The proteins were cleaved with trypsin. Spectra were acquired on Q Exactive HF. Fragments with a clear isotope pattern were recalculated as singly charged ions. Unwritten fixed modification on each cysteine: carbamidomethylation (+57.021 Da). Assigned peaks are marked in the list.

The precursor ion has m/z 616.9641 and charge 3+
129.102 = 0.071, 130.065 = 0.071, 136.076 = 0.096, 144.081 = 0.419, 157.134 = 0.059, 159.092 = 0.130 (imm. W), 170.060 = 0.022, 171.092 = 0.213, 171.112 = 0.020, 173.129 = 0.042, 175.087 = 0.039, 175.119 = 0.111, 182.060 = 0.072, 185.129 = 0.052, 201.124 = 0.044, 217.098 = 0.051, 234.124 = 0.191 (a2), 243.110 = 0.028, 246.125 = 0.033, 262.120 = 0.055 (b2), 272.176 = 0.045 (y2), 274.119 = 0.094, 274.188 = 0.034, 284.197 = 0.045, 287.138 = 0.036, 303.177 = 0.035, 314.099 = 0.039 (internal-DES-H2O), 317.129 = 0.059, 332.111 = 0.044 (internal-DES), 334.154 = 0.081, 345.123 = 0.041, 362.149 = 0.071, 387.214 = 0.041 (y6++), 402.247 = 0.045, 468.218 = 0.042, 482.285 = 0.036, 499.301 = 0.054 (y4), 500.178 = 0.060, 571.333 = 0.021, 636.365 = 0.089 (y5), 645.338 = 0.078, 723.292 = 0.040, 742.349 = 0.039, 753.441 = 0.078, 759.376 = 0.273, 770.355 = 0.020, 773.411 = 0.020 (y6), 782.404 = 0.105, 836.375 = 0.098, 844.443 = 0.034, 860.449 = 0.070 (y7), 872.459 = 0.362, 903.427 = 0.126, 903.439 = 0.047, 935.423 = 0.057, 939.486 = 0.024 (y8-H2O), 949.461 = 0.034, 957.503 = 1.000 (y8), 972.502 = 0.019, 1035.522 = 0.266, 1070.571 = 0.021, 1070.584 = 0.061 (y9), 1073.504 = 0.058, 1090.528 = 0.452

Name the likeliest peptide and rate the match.
- NFDESWIPSHHLNRP 0.99

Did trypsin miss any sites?
None.